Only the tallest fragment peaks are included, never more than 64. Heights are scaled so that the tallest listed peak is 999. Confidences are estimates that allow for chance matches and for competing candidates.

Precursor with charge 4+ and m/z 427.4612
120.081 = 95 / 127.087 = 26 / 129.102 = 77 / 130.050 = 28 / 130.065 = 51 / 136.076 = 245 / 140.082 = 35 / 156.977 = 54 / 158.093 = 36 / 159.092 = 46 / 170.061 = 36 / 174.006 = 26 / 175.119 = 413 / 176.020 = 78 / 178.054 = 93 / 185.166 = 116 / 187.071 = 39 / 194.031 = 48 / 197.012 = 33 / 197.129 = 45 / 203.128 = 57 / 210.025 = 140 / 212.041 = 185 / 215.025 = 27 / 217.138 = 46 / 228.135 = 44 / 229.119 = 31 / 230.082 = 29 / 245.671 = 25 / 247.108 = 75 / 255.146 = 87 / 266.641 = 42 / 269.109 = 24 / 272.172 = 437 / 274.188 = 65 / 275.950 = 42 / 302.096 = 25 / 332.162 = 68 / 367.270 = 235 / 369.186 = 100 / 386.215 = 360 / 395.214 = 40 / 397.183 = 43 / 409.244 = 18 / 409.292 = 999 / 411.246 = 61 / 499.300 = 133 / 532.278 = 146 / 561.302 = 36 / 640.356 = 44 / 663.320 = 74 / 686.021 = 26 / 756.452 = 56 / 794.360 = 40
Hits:
- TRHHMMIDGEINPR	0.99
Modified residues: none; Molecular formula: C70H115N25O21S2; Precursor mass error: +0.9 ppm; Matched intensity: 37%; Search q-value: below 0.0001; Protein match: Rhodanese domain-containing protein (LtaPh_3035700, A0A640KTV9); Location: 14-27; Residues the ladder does not order: T1-H3, I7-E10
Annotation:
175.119 → y1
272.172 → y2
386.215 → y3
499.300 → y4
395.214 → b3
532.278 → b4
266.641 → b4²⁺
663.320 → b5
332.162 → b5²⁺
794.360 → b6
158.093 → y1-NH3
255.146 → y2-NH3
369.186 → y3-NH3
302.096 → DGE internal

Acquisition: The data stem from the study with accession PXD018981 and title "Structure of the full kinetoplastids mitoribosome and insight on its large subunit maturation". Species listed for the study: Leishmania tarentolae and Trypanosoma cruzi cruzi. The protease used was trypsin. Peptides were fragmented with HCD and the spectra were recorded on Q Exactive.